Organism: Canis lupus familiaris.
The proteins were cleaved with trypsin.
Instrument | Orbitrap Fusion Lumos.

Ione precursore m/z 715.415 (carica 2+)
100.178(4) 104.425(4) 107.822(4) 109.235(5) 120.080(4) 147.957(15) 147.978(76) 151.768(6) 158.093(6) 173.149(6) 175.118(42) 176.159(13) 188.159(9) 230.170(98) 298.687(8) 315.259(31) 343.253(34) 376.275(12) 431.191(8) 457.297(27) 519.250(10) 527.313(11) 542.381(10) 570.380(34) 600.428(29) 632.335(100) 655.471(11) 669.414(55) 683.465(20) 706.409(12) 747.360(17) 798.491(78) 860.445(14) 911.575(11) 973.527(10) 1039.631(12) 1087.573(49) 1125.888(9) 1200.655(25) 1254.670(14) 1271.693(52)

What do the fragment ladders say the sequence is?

Neutral precursor mass: 1428.815 Da, from m/z 715.415 at charge 2+.

The y ions, taken from the C-terminus, build up from water plus a proton (19.018):
y1 175.118: +156.100 = R
y? 519.250: +344.132 = a gap of unknown composition
y? 632.335: +113.085 = L/I
y? 747.360: +115.025 = D
y? 860.445: +113.085 = L/I
y? 973.527: +113.082 = L/I
y? 1087.573: +114.046 = N
Step from the last y ion to MH+: 342.25 = L/I with the terminal +229.16

Stepping through the b ions from the N-terminus, beginning from a proton (1.007):
b1 343.253: +342.246 = L/I with the terminal +229.16
b2 457.297: +114.044 = N
b3 570.380: +113.083 = L/I
b4 683.465: +113.085 = L/I
b5 798.491: +115.026 = D
b6 911.575: +113.084 = L/I
b? 1039.631: +128.056 = a mass that would fit Q, or A + G
From the last b ion up to MH+ less water: 372.18 = a gap of unknown composition

b 1039.631 plus y 175.118 differs from the neutral mass plus two protons by 216.08 = a mass that would fit C + L/I, or D + T, or E + S

So far the sequence reads [+229.1629]-LNLLDL[128.056 Da][216.08 Da]R, with masses in place of the unread parts. Read L as L or I.

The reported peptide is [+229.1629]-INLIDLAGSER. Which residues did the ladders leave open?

128.056 = AG (calculated 128.059)
216.08 = SE (calculated 216.075)
Total: 1428.814 Da calculated, 1428.815 Da from the precursor.

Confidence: almost certain, 99%
Fragment annotation:
175.118,y(1)
519.250,y(5)
632.335,y(6)
747.360,y(7)
860.445,y(8)
973.527,y(9)
1087.573,y(10)
343.253,b(1)
457.297,b(2)
570.380,b(3)
683.465,b(4)
798.491,b(5)
911.575,b(6)
1039.631,b(8)
158.093,y(1)-NH3
431.191,y(4)-NH3
315.259,a(1)
542.381,a(3)
655.471,a(4)
706.409,prec-H2O++
230.170,intact tag